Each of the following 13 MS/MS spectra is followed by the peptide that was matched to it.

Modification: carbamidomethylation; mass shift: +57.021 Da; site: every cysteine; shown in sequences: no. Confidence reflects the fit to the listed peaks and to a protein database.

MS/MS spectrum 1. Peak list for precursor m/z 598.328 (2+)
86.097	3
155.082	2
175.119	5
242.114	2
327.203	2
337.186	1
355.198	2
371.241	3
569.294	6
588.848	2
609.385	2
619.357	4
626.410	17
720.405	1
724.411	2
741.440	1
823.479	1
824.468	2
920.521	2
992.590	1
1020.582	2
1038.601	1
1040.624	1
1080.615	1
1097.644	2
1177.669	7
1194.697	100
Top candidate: QFSLTPALYR
How sure: probable, 90%
Modifications: none; Explained intensity: 8%; Bonds covered: 4 of 9
Marked peaks: 175.119 [y1] | 619.357 [y5] | 720.405 [y6] | 920.521 [y8] | 86.097 [L/I immonium]

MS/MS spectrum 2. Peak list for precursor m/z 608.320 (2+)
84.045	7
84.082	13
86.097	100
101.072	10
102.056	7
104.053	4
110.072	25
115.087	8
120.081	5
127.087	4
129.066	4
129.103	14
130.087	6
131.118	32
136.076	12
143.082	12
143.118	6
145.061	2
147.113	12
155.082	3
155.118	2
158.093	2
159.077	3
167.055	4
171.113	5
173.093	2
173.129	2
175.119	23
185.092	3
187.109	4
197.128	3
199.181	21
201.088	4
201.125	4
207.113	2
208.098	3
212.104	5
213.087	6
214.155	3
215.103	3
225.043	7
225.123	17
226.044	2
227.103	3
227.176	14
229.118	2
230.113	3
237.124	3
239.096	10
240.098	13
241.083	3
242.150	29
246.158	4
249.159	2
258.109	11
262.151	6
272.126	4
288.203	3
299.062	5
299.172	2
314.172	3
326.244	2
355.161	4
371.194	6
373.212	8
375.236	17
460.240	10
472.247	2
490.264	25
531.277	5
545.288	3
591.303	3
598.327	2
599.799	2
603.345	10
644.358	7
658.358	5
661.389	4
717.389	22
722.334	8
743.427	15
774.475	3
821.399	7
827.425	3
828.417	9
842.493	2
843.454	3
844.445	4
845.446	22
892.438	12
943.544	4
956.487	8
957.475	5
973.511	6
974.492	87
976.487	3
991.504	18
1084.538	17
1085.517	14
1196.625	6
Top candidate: LQEQNIDSLR
How sure: confident, 99%
Modifications: none; Explained intensity: 51%; Bonds covered: 8 of 9
Marked peaks: 175.119 [y1] | 288.203 [y2] | 375.236 [y3] | 490.264 [y4] | 603.345 [y5] | 717.389 [y6] | 845.446 [y7] | 974.492 [y8] | 242.150 [b2] | 371.194 [b3] | 158.093 [y1-NH3] | 472.247 [y4-H2O] | 828.417 [y7-NH3] | 956.487 [y8-H2O] | 1084.538 [y9-H2O] | 1085.517 [y9-NH3] | 225.123 [b2-NH3] | 214.155 [a2] | 173.129 [int SL-CO] | 201.125 [int SL] | 229.118 [int ID] | 230.113 [int QE-CO] | 240.098 [int QE-H2O] | 258.109 [int QE] | 84.045 [E-H2O immonium] | 86.097 [L/I immonium] | 101.072 [Q immonium] | 102.056 [E immonium]

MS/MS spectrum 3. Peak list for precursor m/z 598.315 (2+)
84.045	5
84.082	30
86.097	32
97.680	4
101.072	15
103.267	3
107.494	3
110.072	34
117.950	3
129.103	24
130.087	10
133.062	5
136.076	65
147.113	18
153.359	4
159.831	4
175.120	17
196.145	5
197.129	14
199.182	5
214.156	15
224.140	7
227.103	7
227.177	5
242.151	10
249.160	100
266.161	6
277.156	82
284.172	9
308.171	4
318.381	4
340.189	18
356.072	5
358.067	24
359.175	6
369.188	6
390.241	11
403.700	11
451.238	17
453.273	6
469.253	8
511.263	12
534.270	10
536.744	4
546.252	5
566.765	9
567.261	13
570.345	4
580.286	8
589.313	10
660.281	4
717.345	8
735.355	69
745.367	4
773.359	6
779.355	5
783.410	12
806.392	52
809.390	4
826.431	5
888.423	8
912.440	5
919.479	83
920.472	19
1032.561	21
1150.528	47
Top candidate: YLLAHEQGHK
How sure: confident, 99%
Modifications: none; Explained intensity: 68%; Bonds covered: 7 of 9; Protein: Ribonuclease R (rnr, A0A7H8U9V1); Protein positions: 584-593
Marked peaks: 147.113 [y1] | 284.172 [y2] | 469.253 [y4] | 735.355 [y6] | 806.392 [y7] | 403.700 [y7^2] | 919.479 [y8] | 1032.561 [y9] | 277.156 [b2] | 390.241 [b3] | 129.103 [y1-H2O] | 130.087 [y1-NH3] | 266.161 [y2-H2O] | 580.286 [y5-H2O] | 717.345 [y6-H2O] | 359.175 [y6-H2O^2] | 451.238 [y8-H2O^2] | 249.160 [a2] | 589.313 [precursor-H2O^2] | 199.182 [int LL-CO] | 227.177 [int LL] | 84.045 [E-H2O immonium] | 84.082 [K-NH3 immonium] | 86.097 [L/I immonium] | 101.072 [Q immonium] | 110.072 [H immonium] | 136.076 [Y immonium]

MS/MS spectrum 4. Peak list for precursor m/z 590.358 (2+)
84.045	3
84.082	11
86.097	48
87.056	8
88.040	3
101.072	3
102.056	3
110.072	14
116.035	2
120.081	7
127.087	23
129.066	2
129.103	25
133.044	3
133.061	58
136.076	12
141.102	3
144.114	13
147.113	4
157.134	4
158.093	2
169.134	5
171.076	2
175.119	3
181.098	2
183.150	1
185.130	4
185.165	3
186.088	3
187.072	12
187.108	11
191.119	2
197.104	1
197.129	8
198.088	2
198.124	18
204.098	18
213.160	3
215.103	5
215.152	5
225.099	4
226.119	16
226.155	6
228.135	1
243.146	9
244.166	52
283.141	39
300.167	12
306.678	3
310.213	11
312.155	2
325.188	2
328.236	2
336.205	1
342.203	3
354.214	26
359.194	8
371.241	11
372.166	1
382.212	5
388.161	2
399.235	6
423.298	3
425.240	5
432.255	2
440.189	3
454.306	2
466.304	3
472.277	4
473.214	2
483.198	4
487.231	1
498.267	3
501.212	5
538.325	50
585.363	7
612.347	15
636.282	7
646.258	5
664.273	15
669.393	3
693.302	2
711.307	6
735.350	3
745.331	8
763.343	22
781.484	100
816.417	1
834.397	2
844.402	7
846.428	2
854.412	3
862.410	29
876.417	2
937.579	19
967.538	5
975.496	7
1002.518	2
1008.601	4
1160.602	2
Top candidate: LPVRIELDPK
How sure: probable, 90%
Modifications: none; Explained intensity: 19%; Bonds covered: 5 of 9
Marked peaks: 147.113 [y1] | 244.166 [y2] | 359.194 [y3] | 472.277 [y4] | 310.213 [b3] | 129.103 [y1-H2O] | 226.155 [y2-H2O] | 183.150 [a2] | 84.045 [E-H2O immonium] | 84.082 [K-NH3 immonium] | 86.097 [L/I immonium] | 88.040 [D immonium] | 102.056 [E immonium]

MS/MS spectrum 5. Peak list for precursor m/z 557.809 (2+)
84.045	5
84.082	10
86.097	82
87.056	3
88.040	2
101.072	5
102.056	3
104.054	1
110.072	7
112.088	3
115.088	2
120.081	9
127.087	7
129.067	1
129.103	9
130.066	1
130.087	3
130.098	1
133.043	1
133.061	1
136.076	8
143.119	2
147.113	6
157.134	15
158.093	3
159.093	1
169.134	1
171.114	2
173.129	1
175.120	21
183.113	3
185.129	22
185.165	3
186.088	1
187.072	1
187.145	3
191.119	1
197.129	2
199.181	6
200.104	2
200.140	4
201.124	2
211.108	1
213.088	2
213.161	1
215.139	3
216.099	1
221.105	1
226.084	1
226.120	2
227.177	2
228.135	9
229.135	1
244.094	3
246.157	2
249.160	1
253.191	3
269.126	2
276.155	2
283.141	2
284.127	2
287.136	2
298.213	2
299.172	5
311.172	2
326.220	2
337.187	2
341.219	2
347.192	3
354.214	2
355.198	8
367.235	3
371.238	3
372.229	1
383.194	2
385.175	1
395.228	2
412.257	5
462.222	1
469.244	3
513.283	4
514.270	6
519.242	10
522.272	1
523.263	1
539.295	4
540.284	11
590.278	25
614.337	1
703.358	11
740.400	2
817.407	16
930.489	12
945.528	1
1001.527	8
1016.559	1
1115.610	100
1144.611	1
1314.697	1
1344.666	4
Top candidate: IALNIAGDAEK
How sure: confident, 99%
Modifications: none; Explained intensity: 46%; Bonds covered: 10 of 10
Marked peaks: 147.113 [y1] | 276.155 [y2] | 347.192 [y3] | 462.222 [y4] | 519.242 [y5] | 590.278 [y6] | 703.358 [y7] | 817.407 [y8] | 930.489 [y9] | 1001.527 [y10] | 185.129 [b2] | 298.213 [b3] | 412.257 [b4] | 129.103 [y1-H2O] | 130.087 [y1-NH3] | 395.228 [b4-NH3] | 157.134 [a2] | 244.094 [int AGD] | 299.172 [int ALN] | 341.219 [int LNI] | 84.045 [E-H2O immonium] | 84.082 [K-NH3 immonium] | 86.097 [L/I immonium] | 87.056 [N immonium] | 88.040 [D immonium] | 102.056 [E immonium]

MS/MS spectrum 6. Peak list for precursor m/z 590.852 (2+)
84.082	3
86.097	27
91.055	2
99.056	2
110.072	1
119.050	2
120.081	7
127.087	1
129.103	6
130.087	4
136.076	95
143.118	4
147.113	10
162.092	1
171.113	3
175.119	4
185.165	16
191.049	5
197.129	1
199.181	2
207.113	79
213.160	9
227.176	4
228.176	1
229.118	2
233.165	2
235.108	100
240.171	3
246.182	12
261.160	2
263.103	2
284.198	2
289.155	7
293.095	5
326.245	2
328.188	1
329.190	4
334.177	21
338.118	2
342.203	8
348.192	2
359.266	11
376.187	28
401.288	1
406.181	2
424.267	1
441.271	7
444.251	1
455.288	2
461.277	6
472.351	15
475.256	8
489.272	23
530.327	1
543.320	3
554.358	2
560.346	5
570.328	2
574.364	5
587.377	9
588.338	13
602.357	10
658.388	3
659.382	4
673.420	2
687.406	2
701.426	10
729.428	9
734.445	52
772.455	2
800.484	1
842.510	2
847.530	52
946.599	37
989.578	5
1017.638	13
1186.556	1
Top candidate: YAVLFDLLVK
How sure: confident, 99%
Modifications: none; Explained intensity: 83%; Bonds covered: 9 of 9; Protein: Nitrate reductase molybdenum cofactor assembly chaperone NarJ (narJ, A0AB37VJC3); Protein positions: 154-163
Marked peaks: 147.113 [y1] | 246.182 [y2] | 359.266 [y3] | 472.351 [y4] | 587.377 [y5] | 734.445 [y6] | 847.530 [y7] | 424.267 [y7^2] | 946.599 [y8] | 1017.638 [y9] | 235.108 [b2] | 334.177 [b3] | 129.103 [y1-H2O] | 130.087 [y1-NH3] | 207.113 [a2] | 143.118 [int AV-CO] | 171.113 [int AV] | 185.165 [int VL-CO] | 199.181 [int LL-CO] | 213.160 [int VL] | 227.176 [int LL] | 229.118 [int DL] | 233.165 [int LF-CO] | 261.160 [int LF] | 263.103 [int FD] | 284.198 [int AVL] | 326.245 [int LLV] | 342.203 [int DLL] | 376.187 [int LFD] | 441.271 [int DLLV] | 475.256 [int VLFD] | 489.272 [int LFDL] | 84.082 [K-NH3 immonium] | 86.097 [L/I immonium] | 120.081 [F immonium] | 136.076 [Y immonium]

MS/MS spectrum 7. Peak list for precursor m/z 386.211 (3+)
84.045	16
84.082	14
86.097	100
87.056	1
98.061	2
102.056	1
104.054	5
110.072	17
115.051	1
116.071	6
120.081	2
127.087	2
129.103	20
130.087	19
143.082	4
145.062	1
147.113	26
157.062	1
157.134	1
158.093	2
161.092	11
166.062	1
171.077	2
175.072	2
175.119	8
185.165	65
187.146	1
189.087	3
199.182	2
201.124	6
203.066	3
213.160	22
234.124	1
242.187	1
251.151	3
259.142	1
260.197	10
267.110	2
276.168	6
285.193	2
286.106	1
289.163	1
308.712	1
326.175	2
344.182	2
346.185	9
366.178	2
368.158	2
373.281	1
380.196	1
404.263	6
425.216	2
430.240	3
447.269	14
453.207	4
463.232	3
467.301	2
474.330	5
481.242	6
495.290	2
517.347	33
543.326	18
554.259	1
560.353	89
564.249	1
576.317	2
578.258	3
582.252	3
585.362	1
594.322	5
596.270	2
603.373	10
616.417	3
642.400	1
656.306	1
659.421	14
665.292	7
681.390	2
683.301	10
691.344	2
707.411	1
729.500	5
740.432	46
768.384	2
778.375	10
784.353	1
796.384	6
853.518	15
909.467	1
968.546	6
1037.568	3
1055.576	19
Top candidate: TSDIHETIIK
How sure: confident, 99%
Modifications: none; Explained intensity: 50%; Bonds covered: 9 of 9
Marked peaks: 147.113 [y1] | 260.197 [y2] | 373.281 [y3] | 187.146 [y3^2] | 474.330 [y4] | 603.373 [y5] | 740.432 [y6] | 853.518 [y7] | 968.546 [y8] | 1055.576 [y9] | 189.087 [b2] | 554.259 [b5] | 683.301 [b6] | 784.353 [b7] | 129.103 [y1-H2O] | 130.087 [y1-NH3] | 242.187 [y2-H2O] | 585.362 [y5-H2O] | 1037.568 [y9-H2O] | 171.077 [b2-H2O] | 286.106 [b3-H2O] | 665.292 [b6-H2O] | 161.092 [a2] | 175.072 [int SD-CO] | 203.066 [int SD] | 251.151 [int IH] | 267.110 [int HE] | 326.175 [int ETI-H2O] | 344.182 [int ETI] | 366.178 [int DIH] | 368.158 [int HET] | 380.196 [int IHE] | 453.207 [int SDIH] | 481.242 [int IHET] | 84.045 [E-H2O immonium] | 84.082 [K-NH3 immonium] | 86.097 [L/I immonium] | 102.056 [E immonium] | 110.072 [H immonium]

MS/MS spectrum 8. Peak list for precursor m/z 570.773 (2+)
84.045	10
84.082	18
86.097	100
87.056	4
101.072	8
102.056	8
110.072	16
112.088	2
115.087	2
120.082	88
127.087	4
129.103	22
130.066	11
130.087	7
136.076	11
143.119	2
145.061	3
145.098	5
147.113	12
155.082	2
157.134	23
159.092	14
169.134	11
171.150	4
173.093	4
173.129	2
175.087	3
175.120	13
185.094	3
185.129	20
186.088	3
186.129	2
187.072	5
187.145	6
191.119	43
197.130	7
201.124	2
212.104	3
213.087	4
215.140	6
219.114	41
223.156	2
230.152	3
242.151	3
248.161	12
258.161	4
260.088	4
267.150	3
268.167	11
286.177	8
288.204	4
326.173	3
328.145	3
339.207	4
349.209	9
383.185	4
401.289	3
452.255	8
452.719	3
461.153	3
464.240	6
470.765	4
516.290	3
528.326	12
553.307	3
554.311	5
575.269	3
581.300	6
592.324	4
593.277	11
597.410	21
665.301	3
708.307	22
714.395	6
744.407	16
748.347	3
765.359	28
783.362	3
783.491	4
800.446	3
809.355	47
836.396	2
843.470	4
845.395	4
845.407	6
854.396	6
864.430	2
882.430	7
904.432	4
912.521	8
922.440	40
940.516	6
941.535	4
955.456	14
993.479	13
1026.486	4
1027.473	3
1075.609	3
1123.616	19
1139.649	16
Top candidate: FALTDEDTTK
How sure: confident, 99%
Modifications: none; Explained intensity: 59%; Bonds covered: 9 of 9
Marked peaks: 147.113 [y1] | 248.161 [y2] | 349.209 [y3] | 464.240 [y4] | 593.277 [y5] | 708.307 [y6] | 809.355 [y7] | 922.440 [y8] | 993.479 [y9] | 219.114 [b2] | 129.103 [y1-H2O] | 130.087 [y1-NH3] | 230.152 [y2-H2O] | 575.269 [y5-H2O] | 904.432 [y8-H2O] | 452.719 [y8-H2O^2] | 191.119 [a2] | 157.134 [int AL-CO] | 185.129 [int AL] | 187.145 [int LT-CO] | 197.130 [int LT-H2O] | 215.140 [int LT] | 268.167 [int ALT-H2O] | 286.177 [int ALT] | 461.153 [int TDED] | 84.045 [E-H2O immonium] | 84.082 [K-NH3 immonium] | 86.097 [L/I immonium] | 102.056 [E immonium] | 120.082 [F immonium]

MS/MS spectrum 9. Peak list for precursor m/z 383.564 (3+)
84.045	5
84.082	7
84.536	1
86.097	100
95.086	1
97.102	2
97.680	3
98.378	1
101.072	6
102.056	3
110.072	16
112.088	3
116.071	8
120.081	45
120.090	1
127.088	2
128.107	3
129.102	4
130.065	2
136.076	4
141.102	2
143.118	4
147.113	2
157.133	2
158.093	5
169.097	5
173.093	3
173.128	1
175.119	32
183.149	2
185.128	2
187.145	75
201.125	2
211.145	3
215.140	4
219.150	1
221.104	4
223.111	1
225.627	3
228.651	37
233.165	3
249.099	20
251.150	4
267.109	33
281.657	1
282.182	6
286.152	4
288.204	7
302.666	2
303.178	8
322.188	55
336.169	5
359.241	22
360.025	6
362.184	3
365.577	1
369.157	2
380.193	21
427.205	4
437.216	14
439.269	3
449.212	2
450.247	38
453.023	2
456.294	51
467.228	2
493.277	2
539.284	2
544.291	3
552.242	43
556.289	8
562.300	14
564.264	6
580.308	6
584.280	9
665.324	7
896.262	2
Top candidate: EHIISLPAIR
How sure: confident, 99%
Modifications: none; Explained intensity: 50%; Bonds covered: 8 of 9
Marked peaks: 175.119 [y1] | 288.204 [y2] | 359.241 [y3] | 456.294 [y4] | 228.651 [y4^2] | 267.109 [b2] | 380.193 [b3] | 493.277 [b4] | 580.308 [b5] | 158.093 [y1-NH3] | 439.269 [y4-NH3] | 249.099 [b2-H2O] | 362.184 [b3-H2O] | 562.300 [b5-H2O] | 102.056 [a1] | 141.102 [int PA-CO] | 157.133 [int AI-CO] | 169.097 [int PA] | 173.128 [int IS-CO] | 183.149 [int LP-CO] | 185.128 [int AI] | 201.125 [int IS] | 211.145 [int LP] | 251.150 [int HI] | 282.182 [int LPA] | 84.045 [E-H2O immonium] | 86.097 [L/I immonium] | 110.072 [H immonium] | 112.088 [R-NH3 immonium]

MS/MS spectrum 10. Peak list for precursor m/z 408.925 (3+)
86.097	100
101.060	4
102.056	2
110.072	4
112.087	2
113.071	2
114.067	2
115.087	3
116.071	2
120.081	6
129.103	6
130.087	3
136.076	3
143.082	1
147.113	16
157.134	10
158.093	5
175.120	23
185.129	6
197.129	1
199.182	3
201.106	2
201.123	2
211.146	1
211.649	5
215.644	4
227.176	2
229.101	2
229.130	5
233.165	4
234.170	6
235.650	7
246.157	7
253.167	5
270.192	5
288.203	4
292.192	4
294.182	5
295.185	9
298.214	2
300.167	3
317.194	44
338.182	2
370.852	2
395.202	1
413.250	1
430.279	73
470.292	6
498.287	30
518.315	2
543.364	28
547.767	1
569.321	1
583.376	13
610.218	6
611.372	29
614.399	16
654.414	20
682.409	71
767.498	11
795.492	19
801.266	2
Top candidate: IRPMIAILAAR
How sure: confident, 99%
Modifications: none; Explained intensity: 83%; Bonds covered: 8 of 10
Marked peaks: 175.120 [y1] | 246.157 [y2] | 317.194 [y3] | 430.279 [y4] | 215.644 [y4^2] | 543.364 [y5] | 614.399 [y6] | 270.192 [b2] | 498.287 [b4] | 611.372 [b5] | 682.409 [b6] | 795.492 [b7] | 158.093 [y1-NH3] | 229.130 [y2-NH3] | 300.167 [y3-NH3] | 413.250 [y4-NH3] | 253.167 [b2-NH3] | 470.292 [a4] | 583.376 [a5] | 654.414 [a6] | 767.498 [a7] | 115.087 [int AA-CO] | 143.082 [int AA] | 157.134 [int IA-CO] | 185.129 [int IA] | 199.182 [int IL-CO] | 201.106 [int PM-CO] | 227.176 [int IL] | 229.101 [int PM] | 298.214 [int IAI] | 86.097 [L/I immonium] | 112.087 [R-NH3 immonium]

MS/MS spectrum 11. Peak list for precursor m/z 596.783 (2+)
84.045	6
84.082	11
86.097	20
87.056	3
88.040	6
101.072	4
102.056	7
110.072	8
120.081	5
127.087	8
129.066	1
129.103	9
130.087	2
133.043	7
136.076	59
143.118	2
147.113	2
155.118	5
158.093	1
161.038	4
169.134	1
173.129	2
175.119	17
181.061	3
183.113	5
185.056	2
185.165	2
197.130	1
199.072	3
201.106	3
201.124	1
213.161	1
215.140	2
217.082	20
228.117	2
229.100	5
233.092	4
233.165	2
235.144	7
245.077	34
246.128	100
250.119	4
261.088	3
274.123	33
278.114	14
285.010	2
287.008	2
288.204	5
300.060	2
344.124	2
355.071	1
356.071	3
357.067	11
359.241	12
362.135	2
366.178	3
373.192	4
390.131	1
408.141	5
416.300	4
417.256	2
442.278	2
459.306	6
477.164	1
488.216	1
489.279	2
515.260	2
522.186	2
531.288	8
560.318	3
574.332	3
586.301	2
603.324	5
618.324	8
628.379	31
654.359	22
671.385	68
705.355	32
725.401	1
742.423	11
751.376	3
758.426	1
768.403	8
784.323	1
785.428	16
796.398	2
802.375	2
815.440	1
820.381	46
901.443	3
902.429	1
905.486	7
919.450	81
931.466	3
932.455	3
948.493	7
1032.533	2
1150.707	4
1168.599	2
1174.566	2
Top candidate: CIVDSSGDALR
How sure: confident, 99%
Modifications: only the fixed ones; Explained intensity: 43%; Bonds covered: 9 of 10; Protein: Phosphofructokinase (pfkB, A0A7H8ULL8); Protein positions: 163-173
Marked peaks: 175.119 [y1] | 288.204 [y2] | 359.241 [y3] | 531.288 [y5] | 618.324 [y6] | 705.355 [y7] | 820.381 [y8] | 919.450 [y9] | 1032.533 [y10] | 274.123 [b2] | 373.192 [b3] | 488.216 [b4] | 158.093 [y1-NH3] | 802.375 [y8-H2O] | 901.443 [y9-H2O] | 902.429 [y9-NH3] | 133.043 [a1] | 246.128 [a2] | 185.165 [int IV-CO] | 213.161 [int IV] | 86.097 [L/I immonium] | 88.040 [D immonium]

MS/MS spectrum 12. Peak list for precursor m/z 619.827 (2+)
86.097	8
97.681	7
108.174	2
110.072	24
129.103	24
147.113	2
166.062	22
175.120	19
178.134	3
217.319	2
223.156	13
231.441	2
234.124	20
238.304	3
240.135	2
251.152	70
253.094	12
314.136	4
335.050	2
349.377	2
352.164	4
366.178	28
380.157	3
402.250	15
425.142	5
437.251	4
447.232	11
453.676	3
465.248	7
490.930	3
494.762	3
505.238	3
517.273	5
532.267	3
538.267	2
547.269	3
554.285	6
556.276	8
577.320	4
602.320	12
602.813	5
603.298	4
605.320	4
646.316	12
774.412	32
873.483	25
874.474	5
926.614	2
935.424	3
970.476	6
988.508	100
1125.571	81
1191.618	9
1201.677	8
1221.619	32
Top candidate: LHDVKEDVQR
How sure: confident, 99%
Modifications: none; Explained intensity: 68%; Bonds covered: 8 of 9; Protein: RNA polymerase sigma factor RpoD (rpoD, A0ABD0BMB7); Protein positions: 331-340
Marked peaks: 175.120 [y1] | 402.250 [y3] | 517.273 [y4] | 646.316 [y5] | 774.412 [y6] | 873.483 [y7] | 437.251 [y7^2] | 988.508 [y8] | 494.762 [y8^2] | 1125.571 [y9] | 251.152 [b2] | 366.178 [b3] | 465.248 [b4] | 554.285 [y9-H2O^2] | 447.232 [b4-H2O] | 223.156 [a2] | 253.094 [int HD] | 352.164 [int HDV] | 86.097 [L/I immonium] | 110.072 [H immonium]

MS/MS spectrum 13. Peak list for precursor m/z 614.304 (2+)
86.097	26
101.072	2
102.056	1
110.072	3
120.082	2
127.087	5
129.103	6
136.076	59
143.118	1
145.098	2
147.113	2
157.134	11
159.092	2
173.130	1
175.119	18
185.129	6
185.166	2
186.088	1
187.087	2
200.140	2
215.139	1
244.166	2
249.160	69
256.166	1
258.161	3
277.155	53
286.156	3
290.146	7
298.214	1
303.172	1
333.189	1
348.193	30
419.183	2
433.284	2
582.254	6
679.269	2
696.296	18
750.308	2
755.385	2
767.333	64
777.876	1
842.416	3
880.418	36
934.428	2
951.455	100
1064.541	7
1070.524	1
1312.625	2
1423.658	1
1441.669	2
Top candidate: YLAIANYEDR
How sure: confident, 99%
Modifications: none; Explained intensity: 90%; Bonds covered: 8 of 9
Marked peaks: 175.119 [y1] | 290.146 [y2] | 582.254 [y4] | 696.296 [y5] | 767.333 [y6] | 880.418 [y7] | 951.455 [y8] | 1064.541 [y9] | 277.155 [b2] | 348.193 [b3] | 679.269 [y5-NH3] | 750.308 [y6-NH3] | 934.428 [y8-NH3] | 249.160 [a2] | 157.134 [int LA-CO] | 185.129 [int LA] | 186.088 [int AN] | 256.166 [int AIA] | 298.214 [int LAI] | 86.097 [L/I immonium] | 102.056 [E immonium] | 136.076 [Y immonium]

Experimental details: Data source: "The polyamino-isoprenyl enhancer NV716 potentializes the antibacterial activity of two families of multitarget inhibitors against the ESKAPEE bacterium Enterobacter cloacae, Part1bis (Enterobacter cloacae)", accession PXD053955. Sampled organism(s): Enterobacter cloacae. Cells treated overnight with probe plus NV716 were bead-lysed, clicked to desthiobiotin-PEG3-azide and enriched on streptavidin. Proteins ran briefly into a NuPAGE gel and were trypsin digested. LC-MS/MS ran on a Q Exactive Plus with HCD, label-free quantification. The peptides result from digestion with trypsin. The mass spectrometer was Q Exactive Plus. Where isotope peaks gave a fragment's charge, it was converted to its singly charged m/z.